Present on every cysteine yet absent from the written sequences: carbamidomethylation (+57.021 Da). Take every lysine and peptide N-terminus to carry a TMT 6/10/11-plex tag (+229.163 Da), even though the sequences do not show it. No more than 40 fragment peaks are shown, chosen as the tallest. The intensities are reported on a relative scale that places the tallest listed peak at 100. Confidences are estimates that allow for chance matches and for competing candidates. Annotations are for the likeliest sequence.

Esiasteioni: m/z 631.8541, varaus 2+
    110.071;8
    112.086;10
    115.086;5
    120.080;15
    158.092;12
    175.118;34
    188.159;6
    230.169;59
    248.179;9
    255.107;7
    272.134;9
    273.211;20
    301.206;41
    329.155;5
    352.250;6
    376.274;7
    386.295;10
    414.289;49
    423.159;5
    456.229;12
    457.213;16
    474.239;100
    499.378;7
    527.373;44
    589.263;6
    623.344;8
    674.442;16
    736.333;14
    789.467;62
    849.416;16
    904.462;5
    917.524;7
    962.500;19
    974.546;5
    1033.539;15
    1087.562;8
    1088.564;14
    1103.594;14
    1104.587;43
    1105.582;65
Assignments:
y(1) +R: 175.118
y(4) +QGN: 474.239
y(5) +D: 589.263
y(6) +F: 736.333
y(7) +I: 849.416
y(8) +L: 962.500
b(1) +A: 301.206
b(2) +L: 414.289
b(3) +I: 527.373
b(4) +F: 674.442
b(5) +D: 789.467
b(6) +Q: 917.524
b(7) +G: 974.546
y(1)-NH3: 158.092
y(2)-NH3: 272.134
y(3)-NH3: 329.155
y(4)-H2O: 456.229
y(4)-NH3: 457.213
a(1): 273.211
a(2): 386.295
a(3): 499.378
precursor-NH3++: 623.344
R-NH3 immonium: 112.086
F immonium: 120.080
intact tag: 230.169
Peptide call: ALIFDQGNR
Match confidence: very high
Modifications: only the fixed ones
Elemental formula: C53[13C]4H92N15[15N]O16
Calculated monoisotopic mass: 1261.6982 Da
Mass error: -3.6 ppm
Share of listed intensity explained: 73%
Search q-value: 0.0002
Measured neutral mass: 1261.694 Da

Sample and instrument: The sample under study is from Arabidopsis thaliana. Experimental condition: material: whole seedlings. Protease: trypsin. Measured on Q Exactive (HCD).